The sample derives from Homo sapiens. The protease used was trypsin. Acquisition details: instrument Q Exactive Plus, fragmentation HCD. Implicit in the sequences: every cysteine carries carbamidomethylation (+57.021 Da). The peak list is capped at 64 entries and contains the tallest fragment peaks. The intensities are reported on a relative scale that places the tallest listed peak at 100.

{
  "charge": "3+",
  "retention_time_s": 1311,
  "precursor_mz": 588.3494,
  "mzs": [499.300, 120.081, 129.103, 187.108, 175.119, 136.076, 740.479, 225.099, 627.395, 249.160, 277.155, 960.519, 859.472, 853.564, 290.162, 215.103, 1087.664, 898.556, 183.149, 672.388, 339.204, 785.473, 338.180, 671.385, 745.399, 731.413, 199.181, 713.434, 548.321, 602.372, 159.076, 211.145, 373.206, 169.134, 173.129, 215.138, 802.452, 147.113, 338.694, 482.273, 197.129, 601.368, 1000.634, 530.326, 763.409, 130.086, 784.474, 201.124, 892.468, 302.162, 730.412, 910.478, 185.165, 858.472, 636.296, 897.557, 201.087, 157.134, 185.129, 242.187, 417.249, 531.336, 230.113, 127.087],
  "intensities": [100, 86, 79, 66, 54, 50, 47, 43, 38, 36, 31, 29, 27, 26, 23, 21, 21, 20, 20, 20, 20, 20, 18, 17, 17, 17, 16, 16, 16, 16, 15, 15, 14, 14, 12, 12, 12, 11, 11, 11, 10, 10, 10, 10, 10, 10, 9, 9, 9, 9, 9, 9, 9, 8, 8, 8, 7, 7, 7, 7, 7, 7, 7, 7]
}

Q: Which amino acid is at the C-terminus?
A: It is arginine (R).

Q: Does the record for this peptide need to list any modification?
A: Modifications to report: none.

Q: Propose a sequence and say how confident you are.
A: HSLPLQSFLLKPVQR
Probability correct: 99%

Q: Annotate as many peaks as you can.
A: y(1) at 175.12; y(4) at 499.30; y(5) at 627.40; y(6) at 740.48; y(7) at 853.56; y(8) at 1000.63; y(9) at 1087.66; y(12)++ at 713.43; b(2) at 225.10; b(3) at 338.18; b(5) at 548.32; b(6)++ at 338.69; b(7) at 763.41; b(8) at 910.48; y(4)-NH3 at 482.27; b(7)-H2O at 745.40; b(7)-H2O++ at 373.21; b(8)-H2O at 892.47; int(PV-CO) at 169.13; int(SL-CO) at 173.13; int(LP-CO) at 183.15; int(PV) at 197.13; int(SL) at 201.12; int(LP) at 211.15; int(LK) at 242.19; int(PLQ) at 339.20; Imm-F at 120.08
Apparently also in the isolation window: DVTGAEALLER, 2+, precursor 587.31. Ions: b(2) at 215.10; y(3) at 417.25; y(5) at 601.37; y(6) at 730.41; y(8) at 858.47